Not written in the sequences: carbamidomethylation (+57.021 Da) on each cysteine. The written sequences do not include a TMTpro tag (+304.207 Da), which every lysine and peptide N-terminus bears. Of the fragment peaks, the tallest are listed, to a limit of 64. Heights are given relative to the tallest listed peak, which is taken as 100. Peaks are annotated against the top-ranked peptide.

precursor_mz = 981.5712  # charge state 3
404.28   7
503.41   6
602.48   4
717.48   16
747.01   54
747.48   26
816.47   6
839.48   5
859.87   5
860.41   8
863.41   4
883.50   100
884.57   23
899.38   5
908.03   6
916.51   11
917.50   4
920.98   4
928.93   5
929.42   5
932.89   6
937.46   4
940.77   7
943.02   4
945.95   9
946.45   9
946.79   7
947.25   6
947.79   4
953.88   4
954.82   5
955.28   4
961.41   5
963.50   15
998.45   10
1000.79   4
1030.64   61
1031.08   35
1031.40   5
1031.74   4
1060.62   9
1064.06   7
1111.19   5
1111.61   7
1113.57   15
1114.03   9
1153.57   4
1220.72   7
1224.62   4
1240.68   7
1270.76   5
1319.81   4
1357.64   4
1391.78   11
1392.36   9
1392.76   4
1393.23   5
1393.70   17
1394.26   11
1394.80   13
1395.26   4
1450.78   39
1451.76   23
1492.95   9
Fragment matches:
883.50  y8
998.45  y9 +D
1111.61  y10 +L
1224.62  y11 +I
1450.78  y13 +PE
1064.06  y16++ +MLK
1113.57  y17++ +V
1220.72  y19++ +VD
404.28  b1 +V
503.41  b2 +V
602.48  b3 +V
717.48  b4 +D
816.47  b5 +V
1060.62  b7 +ML
1492.95  b8 +K
747.01  b8++
860.41  b10++ +PE
916.51  b11++ +I
1030.64  b13++ +LD
884.57  y8 isotope
1451.76  y13 isotope
Putative peptide: VVVDVMLKPEILDPQGQAVQR
Confidence: 0.99
Calculated monoisotopic mass: 2941.6920 Da; Precursor error: -0.1 ppm; Intensity explained: 57%; Backbone bonds with an ion: 11 of 20; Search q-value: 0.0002; Protein match: Phosphoribosylformylglycinamidine synthase subunit PurS (purS, A0A291QBR4); Location: 4-24; Taxon: Streptomyces formicae; Observed mass: 2941.692 Da

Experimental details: The sample was prepared from Streptomyces formicae. Cleaved with trypsin. These are CID spectra acquired on Orbitrap Eclipse. Expect fragment mass errors of up to 0.5 m/z.